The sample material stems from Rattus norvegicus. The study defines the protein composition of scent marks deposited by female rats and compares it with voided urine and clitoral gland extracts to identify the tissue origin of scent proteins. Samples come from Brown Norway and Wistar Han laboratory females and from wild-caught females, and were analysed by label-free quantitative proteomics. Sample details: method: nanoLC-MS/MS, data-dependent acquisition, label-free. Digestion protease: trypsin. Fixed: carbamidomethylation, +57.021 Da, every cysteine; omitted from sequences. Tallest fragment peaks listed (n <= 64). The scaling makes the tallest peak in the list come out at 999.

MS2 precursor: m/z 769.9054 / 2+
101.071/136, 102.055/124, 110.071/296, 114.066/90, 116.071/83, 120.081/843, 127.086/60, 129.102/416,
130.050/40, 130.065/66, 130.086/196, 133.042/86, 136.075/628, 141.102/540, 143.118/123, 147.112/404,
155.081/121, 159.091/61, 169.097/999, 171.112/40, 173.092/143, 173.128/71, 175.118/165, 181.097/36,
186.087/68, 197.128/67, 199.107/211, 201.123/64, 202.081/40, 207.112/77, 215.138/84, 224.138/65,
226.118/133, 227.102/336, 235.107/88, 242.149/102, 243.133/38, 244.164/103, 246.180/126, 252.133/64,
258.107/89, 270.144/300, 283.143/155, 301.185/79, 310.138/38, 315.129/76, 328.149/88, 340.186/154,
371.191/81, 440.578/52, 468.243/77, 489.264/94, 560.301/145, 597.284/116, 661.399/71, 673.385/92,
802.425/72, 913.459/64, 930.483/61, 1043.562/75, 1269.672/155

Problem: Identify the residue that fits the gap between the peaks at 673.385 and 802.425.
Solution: A gap of 129.040 fits glutamate (E), residue mass 129.043.

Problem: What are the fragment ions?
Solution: 147.11 [y(1) +K]; 246.18 [y(2) +V]; 489.26 [y(4) +NE]; 560.30 [y(5) +A]; 673.39 [y(6) +I]; 802.43 [y(7) +E]; 930.48 [y(8) +Q]; 1043.56 [y(9) +I]; 1269.67 [y(11) +PE]; 169.10 [b(2) +PA]; 270.14 [b(3) +T]; 129.10 [y(1)-H2O]; 130.09 [y(1)-NH3]; 913.46 [y(8)-NH3]; 252.13 [b(3)-H2O]; 141.10 [a(2)]; 242.15 [a(3)]; 310.14 [int. TPE-H2O]; 315.13 [int. ANE]; 328.15 [int. TPE]; 340.19 [int. PEI]; 371.19 [int. EIQ]; 468.24 [int. PEIQ]; 597.28 [int. PEIQE]; 101.07 [Q immonium]; 102.06 [E immonium]

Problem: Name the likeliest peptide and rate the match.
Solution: PATPEIQEIANEVK
Posterior probability: 0.99
Next best: none